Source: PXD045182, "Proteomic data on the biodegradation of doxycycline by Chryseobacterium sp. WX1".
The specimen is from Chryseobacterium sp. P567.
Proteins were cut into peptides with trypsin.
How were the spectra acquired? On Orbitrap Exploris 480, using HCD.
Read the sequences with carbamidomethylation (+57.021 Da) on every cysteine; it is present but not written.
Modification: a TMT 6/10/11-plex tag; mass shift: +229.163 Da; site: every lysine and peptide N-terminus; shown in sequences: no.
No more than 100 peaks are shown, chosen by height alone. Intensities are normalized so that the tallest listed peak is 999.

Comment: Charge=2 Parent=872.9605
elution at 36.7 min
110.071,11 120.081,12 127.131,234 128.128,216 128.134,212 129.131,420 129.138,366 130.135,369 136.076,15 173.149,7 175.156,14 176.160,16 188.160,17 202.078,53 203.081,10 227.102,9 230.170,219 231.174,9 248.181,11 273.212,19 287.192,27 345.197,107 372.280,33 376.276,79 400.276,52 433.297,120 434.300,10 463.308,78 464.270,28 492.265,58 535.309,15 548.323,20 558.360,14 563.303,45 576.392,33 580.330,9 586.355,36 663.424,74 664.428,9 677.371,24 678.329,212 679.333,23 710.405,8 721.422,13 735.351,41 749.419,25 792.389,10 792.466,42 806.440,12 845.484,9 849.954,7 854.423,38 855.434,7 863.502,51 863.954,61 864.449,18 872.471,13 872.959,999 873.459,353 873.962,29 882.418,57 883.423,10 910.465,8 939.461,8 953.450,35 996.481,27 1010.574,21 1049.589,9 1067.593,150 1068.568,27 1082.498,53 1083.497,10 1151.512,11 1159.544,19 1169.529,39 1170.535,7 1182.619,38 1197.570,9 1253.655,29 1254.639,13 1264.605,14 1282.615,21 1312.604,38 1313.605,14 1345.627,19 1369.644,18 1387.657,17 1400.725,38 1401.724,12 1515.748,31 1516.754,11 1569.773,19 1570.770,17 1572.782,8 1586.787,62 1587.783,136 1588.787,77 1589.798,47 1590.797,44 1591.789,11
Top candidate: DFADGFAESLSK
Probability correct: 99%
Mods: only the fixed ones
Chemical formula: C73[13C]8H123N15[15N]2O25
Calculated mass: 1743.9085 Da
Intensity explained: 80%
Backbone bonds with an ion: 11 of 11
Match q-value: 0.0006
Observed mass: 1743.906 Da
Fragment assignments: [(120.081, "F immonium"), (127.131, "tag reporter"), (128.128, "tag reporter"), (128.134, "tag reporter"), (129.131, "tag reporter"), (129.138, "tag reporter"), (130.135, "tag reporter"), (230.170, "whole tag"), (231.174, "whole tag isotope"), (345.197, "b1"), (376.276, "y1"), (463.308, "y2"), (464.270, "a2"), (492.265, "b2"), (535.309, "a3"), (563.303, "b3"), (576.392, "y3"), (663.424, "y4"), (664.428, "y4 isotope"), (678.329, "b4"), (679.333, "b4 isotope"), (735.351, "b5"), (792.466, "y5"), (854.423, "a6"), (863.502, "y6"), (863.954, "precursor-18^2"), (864.449, "precursor-18^2 isotope"), (872.959, "precursor^2"), (873.459, "precursor^2 isotope"), (873.962, "precursor^2 2nd isotope"), (882.418, "b6"), (883.423, "b6 isotope"), (953.450, "b7"), (1010.574, "y7"), (1049.589, "y8-18"), (1067.593, "y8"), (1082.498, "b8"), (1083.497, "b8 isotope"), (1151.512, "b9-18"), (1169.529, "b9"), (1170.535, "b9 isotope"), (1182.619, "y9"), (1253.655, "y10"), (1264.605, "b10-18"), (1282.615, "b10"), (1369.644, "b11"), (1400.725, "y11"), (1401.724, "y11 isotope")]